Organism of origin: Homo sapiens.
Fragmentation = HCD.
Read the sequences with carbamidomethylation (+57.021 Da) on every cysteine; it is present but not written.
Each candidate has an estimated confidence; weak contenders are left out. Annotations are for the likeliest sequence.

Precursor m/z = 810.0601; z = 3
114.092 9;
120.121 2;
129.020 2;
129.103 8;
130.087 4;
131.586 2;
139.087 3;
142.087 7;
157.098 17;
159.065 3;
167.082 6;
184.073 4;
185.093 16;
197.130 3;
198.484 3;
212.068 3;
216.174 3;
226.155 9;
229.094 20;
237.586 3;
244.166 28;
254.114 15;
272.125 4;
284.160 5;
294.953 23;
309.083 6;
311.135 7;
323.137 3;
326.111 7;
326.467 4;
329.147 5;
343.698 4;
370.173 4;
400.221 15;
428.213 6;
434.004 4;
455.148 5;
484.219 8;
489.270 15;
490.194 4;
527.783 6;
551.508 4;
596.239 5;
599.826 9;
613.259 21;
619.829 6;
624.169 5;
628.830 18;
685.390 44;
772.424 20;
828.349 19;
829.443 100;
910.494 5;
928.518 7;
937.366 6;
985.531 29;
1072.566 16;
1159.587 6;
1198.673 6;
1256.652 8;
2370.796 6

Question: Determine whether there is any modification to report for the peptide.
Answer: Yes, acetylation on the N-terminus.

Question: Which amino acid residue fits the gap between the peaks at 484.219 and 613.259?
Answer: A gap of 129.040 fits glutamate (E), residue mass 129.043.

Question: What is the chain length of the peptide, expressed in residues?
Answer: Number of residues: 25.

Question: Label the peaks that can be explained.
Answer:
244.166	y2 +PK
489.270	y5 +SGT
685.390	y7 +PV
772.424	y8 +S
829.443	y9 +G
928.518	y10 +V
985.531	y11 +G
1072.566	y12 +S
1256.652	y14 +PS
628.830	y14^2
142.087	b1 +[Acetyl]-V
370.173	b3 +NN
484.219	b4 +N
613.259	b5 +E
828.349	b7 +NT
129.103	y1-H2O
130.087	y1-NH3
226.155	y2-H2O
910.494	y10-H2O
527.783	y12-H2O^2
619.829	y14-H2O^2
596.239	b5-NH3
114.092	a1
157.098	internal-GV
167.082	internal-SP-H2O
185.093	internal-SP
197.130	internal-PV
229.094	internal-NN
254.114	internal-SPS-H2O
272.125	internal-SPS
284.160	internal-SPV
329.147	internal-PSSG
428.213	internal-PSSGV

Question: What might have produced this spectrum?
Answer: [Acetyl]-VNNNENTGSLSPSSGVGSPVSGTPK - 99%